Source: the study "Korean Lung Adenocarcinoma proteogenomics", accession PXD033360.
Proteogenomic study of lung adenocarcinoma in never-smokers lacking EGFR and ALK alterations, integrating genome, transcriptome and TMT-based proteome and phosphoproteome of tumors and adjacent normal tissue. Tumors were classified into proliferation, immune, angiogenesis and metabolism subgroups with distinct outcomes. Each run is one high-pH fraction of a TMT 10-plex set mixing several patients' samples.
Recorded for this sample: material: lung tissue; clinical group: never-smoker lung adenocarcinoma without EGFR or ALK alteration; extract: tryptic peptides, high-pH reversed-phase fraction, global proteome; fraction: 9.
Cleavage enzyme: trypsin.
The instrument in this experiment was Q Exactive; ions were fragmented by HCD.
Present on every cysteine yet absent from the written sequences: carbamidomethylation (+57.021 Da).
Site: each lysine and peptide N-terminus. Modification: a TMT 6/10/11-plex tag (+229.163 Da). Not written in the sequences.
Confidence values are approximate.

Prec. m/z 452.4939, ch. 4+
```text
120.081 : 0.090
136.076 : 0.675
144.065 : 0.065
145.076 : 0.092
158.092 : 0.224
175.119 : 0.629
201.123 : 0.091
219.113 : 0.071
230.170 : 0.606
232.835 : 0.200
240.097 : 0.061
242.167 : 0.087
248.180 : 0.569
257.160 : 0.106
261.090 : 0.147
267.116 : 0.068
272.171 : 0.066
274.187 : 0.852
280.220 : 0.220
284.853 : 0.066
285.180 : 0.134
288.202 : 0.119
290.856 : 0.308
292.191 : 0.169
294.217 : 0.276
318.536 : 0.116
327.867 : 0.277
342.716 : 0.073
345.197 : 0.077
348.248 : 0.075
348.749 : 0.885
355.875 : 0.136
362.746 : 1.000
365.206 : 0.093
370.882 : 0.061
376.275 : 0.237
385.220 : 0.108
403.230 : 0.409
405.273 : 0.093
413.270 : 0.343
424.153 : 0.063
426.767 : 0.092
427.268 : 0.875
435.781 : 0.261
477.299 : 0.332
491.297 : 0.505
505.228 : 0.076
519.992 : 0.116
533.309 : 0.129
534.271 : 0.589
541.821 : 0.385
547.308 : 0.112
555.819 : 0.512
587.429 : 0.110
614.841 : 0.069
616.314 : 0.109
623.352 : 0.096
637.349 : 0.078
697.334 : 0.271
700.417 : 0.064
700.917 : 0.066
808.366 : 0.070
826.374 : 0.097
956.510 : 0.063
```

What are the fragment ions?
y1 175.12; y2 274.19; y3 403.23; y4 534.27; y5 697.33; y6 826.37; b1 587.43; b1 2+ 294.22; b2 2+ 362.75; b2 3+ 242.17; b3 2+ 427.27; b3 3+ 285.18; b4 2+ 491.30; b4 3+ 327.87; b5 2+ 555.82; b5 3+ 370.88; b6 2+ 637.35; y1-NH3 158.09; y2-NH3 257.16; y3-H2O 385.22; y6-H2O 808.37; b5-NH3 2+ 547.31; internal ME 261.09; internal EYM 424.15; immonium Y 136.08; whole tag 230.17

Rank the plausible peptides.
KHEQEYMEVR 99%